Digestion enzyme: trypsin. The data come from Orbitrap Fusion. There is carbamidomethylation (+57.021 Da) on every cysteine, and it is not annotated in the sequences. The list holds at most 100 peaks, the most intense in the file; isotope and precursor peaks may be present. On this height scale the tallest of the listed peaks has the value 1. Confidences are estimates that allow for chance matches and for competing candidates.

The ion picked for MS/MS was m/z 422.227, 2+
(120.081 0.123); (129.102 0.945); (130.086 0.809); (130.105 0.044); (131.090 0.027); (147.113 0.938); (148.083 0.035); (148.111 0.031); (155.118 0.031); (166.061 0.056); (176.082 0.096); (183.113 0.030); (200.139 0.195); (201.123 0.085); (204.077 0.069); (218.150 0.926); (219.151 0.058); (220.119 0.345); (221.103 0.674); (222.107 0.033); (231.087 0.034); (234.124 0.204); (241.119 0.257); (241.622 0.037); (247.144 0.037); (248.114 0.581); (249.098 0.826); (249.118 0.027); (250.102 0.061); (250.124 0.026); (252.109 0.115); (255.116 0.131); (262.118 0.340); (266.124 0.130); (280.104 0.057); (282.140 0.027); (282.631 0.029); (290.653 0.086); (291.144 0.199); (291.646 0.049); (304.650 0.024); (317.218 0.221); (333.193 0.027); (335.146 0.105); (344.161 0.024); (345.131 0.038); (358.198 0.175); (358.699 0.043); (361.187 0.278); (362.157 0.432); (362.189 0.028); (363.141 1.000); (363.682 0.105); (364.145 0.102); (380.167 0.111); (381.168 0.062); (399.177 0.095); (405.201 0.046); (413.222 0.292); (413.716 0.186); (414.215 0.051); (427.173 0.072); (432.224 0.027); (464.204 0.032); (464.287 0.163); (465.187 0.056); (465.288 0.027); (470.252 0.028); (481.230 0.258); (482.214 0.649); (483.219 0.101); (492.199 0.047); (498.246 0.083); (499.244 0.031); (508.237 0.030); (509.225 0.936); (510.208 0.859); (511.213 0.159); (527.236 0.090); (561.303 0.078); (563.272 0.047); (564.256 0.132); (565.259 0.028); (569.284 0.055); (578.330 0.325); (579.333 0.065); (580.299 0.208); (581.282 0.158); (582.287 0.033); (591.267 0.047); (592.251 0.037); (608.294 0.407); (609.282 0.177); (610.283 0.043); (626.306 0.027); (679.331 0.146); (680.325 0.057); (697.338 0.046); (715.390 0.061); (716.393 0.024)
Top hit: QHNFVAK
Conf.: very strong
Mods: none
Formula: C38H58N12O10
Calculated monoisotopic mass: 842.4399 Da
Explained intensity: 74%
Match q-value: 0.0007
Precursor neutral mass: 842.439 Da
Order taken from the database: none
Fragment annotation:
y1	147.113
y2	218.150
y3	317.218
y4	464.287
y5	578.330
y6	715.390
y6^2+	358.198
b2	266.124
b3	380.167
b4	527.236
b5	626.306
b6	697.338
y1-H2O	129.102
y1-NH3	130.086
y2-H2O	200.139
y2-NH3	201.123
y5-NH3	561.303
b2-H2O	248.114
b2-NH3	249.098
b3-H2O	362.157
b3-NH3	363.141
b4-H2O	509.225
b4-NH3	510.208
b4-H2O^2+	255.116
b5-H2O	608.294
b5-NH3	609.282
b5-H2O^2+	304.650
b6-H2O	679.331
a4	499.244
precursor-H2O^2+	413.222
precursor-NH3^2+	413.716
int FV-CO	219.151
int NF-CO	234.124
int FV	247.144
int HN	252.109
int NF	262.118
int NFV	361.187
int HNF	399.177
int NFVA	432.224
int HNFV	498.246
immonium F	120.081
y1-H2O 13C	130.105
y1-NH3 13C	131.090
b2-H2O 13C	249.118
b2-NH3 13C	250.102
y6^2+ 13C	358.699
int NFV 13C	362.189
b3-NH3 13C	364.145
b3 13C	381.168
precursor-NH3^2+ 13C	414.215
y4 13C	465.288
b4-NH3 13C	511.213
y5 13C	579.333
b5-NH3 13C	610.283
y6 13C	716.393